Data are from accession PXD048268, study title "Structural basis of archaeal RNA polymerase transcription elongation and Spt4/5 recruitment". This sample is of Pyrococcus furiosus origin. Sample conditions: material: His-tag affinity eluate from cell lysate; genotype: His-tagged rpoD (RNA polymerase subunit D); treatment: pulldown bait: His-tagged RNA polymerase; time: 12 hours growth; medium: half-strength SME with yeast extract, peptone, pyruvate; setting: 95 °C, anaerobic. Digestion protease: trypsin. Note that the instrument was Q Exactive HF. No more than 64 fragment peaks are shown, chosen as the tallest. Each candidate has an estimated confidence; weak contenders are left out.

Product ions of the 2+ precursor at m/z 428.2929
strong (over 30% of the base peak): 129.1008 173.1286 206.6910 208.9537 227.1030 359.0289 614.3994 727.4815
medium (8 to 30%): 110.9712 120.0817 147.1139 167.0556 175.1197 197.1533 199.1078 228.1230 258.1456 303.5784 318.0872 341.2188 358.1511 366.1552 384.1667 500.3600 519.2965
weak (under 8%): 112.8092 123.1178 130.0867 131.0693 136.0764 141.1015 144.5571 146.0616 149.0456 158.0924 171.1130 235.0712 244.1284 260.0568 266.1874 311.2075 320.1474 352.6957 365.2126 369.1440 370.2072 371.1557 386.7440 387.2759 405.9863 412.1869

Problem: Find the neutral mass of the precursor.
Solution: (m/z − 1.00728) × 2 = 854.571 Da.

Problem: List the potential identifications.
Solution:
1) KLNLIVR, confident, 98%

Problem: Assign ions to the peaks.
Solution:
ion	m/z
y1-NH3	158.0924
y1	175.1197
y3	387.2759
y4	500.3600
y5	614.3994
y6	727.4815

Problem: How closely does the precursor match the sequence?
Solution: Referenced to the computed m/z of 428.2924, the error is +1.3 ppm.